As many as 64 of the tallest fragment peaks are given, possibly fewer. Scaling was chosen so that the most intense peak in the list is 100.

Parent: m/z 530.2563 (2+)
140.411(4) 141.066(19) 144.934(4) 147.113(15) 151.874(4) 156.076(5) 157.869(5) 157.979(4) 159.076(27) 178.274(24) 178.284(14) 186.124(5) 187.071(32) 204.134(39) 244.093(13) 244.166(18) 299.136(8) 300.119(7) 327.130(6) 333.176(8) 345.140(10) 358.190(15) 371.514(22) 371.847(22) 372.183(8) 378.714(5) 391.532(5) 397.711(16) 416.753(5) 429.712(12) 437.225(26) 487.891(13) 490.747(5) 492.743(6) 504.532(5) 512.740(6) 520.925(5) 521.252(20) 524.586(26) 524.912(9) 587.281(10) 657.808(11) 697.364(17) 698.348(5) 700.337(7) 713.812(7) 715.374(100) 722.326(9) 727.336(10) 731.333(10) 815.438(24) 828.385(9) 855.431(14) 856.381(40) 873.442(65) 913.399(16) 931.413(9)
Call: GEGTPREEGK
Est. probability: 99%
Molecular formula: C42H70N14O18; Monoisotopic mass: 1058.4993 Da; Mass error: -1.1 ppm; Cleavages seen: 6 of 9; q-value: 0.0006; From protein: Zinc finger CCCH domain-containing protein 18 (ZC3H18, Q86VM9); Position in protein: 159-168; Neutral mass: 1058.498 Da
Marked peaks: 147.113 y1, 159.076 a2, 186.124 y2-H2O, 187.071 b2, 204.134 y2, 244.093 b3, 327.130 b4-H2O, 333.176 y3, 345.140 b4, 358.190 y6²⁺, 437.225 y8²⁺, 492.743 y9-H2O²⁺, 521.252 precursor-H2O²⁺, 697.364 y6-H2O, 698.348 y6-NH3, 715.374 y6, 727.336 b7, 828.385 a8, 855.431 y8-H2O, 856.381 b8, 873.442 y8, 913.399 b9

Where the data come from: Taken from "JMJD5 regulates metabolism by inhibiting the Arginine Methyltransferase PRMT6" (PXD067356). Species listed for the study: Homo sapiens and Mus musculus. The sample: genotype: JMJD5 catalytically dead mutant. The proteins underwent trypsin digestion. These are HCD spectra acquired on Orbitrap Fusion Lumos.